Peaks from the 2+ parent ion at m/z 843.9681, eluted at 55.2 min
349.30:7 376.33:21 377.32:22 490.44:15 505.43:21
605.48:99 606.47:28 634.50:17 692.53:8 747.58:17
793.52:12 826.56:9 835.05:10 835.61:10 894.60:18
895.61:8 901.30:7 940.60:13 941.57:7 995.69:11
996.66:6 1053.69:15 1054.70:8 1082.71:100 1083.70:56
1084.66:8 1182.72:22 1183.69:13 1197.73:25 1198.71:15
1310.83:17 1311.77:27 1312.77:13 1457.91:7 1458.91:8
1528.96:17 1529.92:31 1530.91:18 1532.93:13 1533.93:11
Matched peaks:
376.33: y1+ +K(+229.16)
505.43: y2+ +Q(+0.98)
634.50: y3+ +E
747.58: y4+ +L
894.60: y5+ +F
995.69: y6+ +T
1082.71: y7+ +S
1197.73: y8+ +N(+0.98)
1310.83: y9+ +I
377.32: b1+ +(+229.16)-F
490.44: b2+ +I
605.48: b3+ +N(+0.98)
692.53: b4+ +S
793.52: b5+ +T
940.60: b6+ +F
1053.69: b7+ +L
1182.72: b8+ +E
1311.77: b9+ +Q(+0.98)
349.30: a1+
835.05: parent-H2O++
606.47: b3+ iso1
895.61: y5+ iso1
941.57: b6+ iso1
996.66: y6+ iso1
1054.70: b7+ iso1
1083.70: y7+ iso1
1183.69: b8+ iso1
1198.71: y8+ iso1
1312.77: b9+ iso1
Top candidate: (+229.16)-FIN(+0.98)STFLEQ(+0.98)K(+229.16) (prob. 99%)
Modifications: a TMT 6/10/11-plex tag on the N-terminus, deamidation on N3, deamidation on Q9 and a TMT 6/10/11-plex tag on K10 | Formula: C73[13C]8H125N13[15N]2O23 | Calculated monoisotopic mass: 1685.9282 Da | Precursor error: -3.9 ppm | Intensity explained: 82% | Cleavages seen: 9 of 9 | Protein match: Synaptic vesicle glycoprotein 2B (Sv2b, Q8BG39) | Species: Mus musculus | Observed mass: 1685.922 Da | Stretches of unproven order: none

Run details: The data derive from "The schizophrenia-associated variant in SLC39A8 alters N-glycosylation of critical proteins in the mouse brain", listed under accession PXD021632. Sample origin: Mus musculus. Recorded for this sample: material: cerebral cortex; time: adult; extract: N-glycopeptides (HILIC and multi-lectin enrichment, PNGase F deglycosylated); fraction: 9. Protein digestion was performed with trypsin. Acquired on Orbitrap Fusion Lumos with CID. Fragment tolerance: 0.5 m/z.